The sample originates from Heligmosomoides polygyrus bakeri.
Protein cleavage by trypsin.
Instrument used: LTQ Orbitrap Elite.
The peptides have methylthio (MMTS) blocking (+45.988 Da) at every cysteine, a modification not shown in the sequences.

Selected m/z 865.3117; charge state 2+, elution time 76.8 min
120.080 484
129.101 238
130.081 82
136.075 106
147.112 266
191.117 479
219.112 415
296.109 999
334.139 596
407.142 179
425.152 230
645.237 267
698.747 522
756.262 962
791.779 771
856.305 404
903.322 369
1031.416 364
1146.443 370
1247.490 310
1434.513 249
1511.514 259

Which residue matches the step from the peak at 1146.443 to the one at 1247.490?
The residue matching the gap of 101.047 is threonine (T), residue mass 101.048.

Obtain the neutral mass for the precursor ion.
(m/z − 1.00728) × 2 = 1728.609 Da.

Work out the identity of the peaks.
{"immonium F": 120.080, "y1-H2O+": 129.101, "immonium Y": 136.075, "y1+": 147.112, "a2+": 191.117, "b2+": 219.112, "y2+": 296.109, "b3+": 334.139, "y3-H2O+": 407.142, "y3+": 425.152, "y5+": 645.237, "y11++": 698.747, "y12++": 756.262, "y13++": 791.779, "precursor-H2O++": 856.305, "y7+": 903.322, "y8+": 1031.416, "y9+": 1146.443, "y10+": 1247.490, "b12+": 1434.513, "y12+": 1511.514}

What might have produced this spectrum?
- FADCTDKEEGYECK (confidence 0.99)

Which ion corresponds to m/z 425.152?
Ion y3+ is the peak at m/z 425.152: the last 3 residues (ECK), charge 1+.

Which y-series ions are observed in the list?
y1, y2, y3, y5, y7, y8, y9, y10, y11, y12 and y13.

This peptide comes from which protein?
VWFA domain-containing protein (A0A183FQQ6), residues 898 to 911 (other genes whose proteins hold it: 1).